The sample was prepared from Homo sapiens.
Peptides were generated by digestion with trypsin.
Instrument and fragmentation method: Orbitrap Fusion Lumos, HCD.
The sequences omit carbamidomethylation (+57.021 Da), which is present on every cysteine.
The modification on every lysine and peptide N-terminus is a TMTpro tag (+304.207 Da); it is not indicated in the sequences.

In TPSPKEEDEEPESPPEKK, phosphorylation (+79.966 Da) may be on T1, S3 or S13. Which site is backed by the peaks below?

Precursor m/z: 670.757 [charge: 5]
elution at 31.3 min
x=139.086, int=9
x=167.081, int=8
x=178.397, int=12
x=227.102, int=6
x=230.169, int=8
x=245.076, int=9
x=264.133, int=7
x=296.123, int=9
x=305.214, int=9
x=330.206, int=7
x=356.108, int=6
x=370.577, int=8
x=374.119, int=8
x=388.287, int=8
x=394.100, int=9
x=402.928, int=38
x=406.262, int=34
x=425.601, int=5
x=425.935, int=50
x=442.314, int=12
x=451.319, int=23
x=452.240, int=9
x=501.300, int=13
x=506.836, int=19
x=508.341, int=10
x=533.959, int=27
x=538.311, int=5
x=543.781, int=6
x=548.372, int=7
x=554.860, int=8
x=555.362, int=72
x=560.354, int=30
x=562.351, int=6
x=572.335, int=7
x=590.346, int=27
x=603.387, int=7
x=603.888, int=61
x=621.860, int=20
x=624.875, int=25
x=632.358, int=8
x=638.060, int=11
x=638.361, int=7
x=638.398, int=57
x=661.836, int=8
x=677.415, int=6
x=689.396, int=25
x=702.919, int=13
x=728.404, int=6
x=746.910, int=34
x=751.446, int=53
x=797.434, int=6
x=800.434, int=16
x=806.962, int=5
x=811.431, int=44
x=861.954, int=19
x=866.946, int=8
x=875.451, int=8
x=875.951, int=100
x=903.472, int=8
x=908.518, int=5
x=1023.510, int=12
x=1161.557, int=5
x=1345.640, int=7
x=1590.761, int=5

Judged by b(8)^2 at 746.910, b(9)^2 at 811.431 and b(10)^2 at 875.951, the fit is to S13 and not to S3. Fits S13, not T1: b(1) at 406.262, b(9)^2 at 811.431 and b(10)^2 at 875.951. The residue carrying it is S13: TPSPKEEDEEPES[Phospho]PPEKK.

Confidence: almost certain, 99%
Assigned peaks: 451.319 (y(1)), 442.314 (y(2)^2), 506.836 (y(3)^2), 555.362 (y(4)^2), 370.577 (y(4)^3), 603.888 (y(5)^2), 402.928 (y(5)^3), 800.434 (y(8)^2), 533.959 (y(8)^3), 406.262 (b(1)), 590.346 (b(3)), 560.354 (b(5)^2), 624.875 (b(6)^2), 689.396 (b(7)^2), 746.910 (b(8)^2), 811.431 (b(9)^2), 875.951 (b(10)^2), 638.398 (y(6)-H3PO4^2), 702.919 (y(7)-H3PO4^2), 751.446 (y(8)-H3PO4^2), 572.335 (b(3)-H2O), 866.946 (b(10)-H2O^2), 1023.510 (b(13)-H3PO4^2), 562.351 (a(3)), 227.102 (internal EP), 245.076 (internal ED), 356.108 (internal EED-H2O), 374.119 (internal EED), 394.100 (internal PES[Phospho]), 903.472 (internal PKEED), 305.214 (tag ion)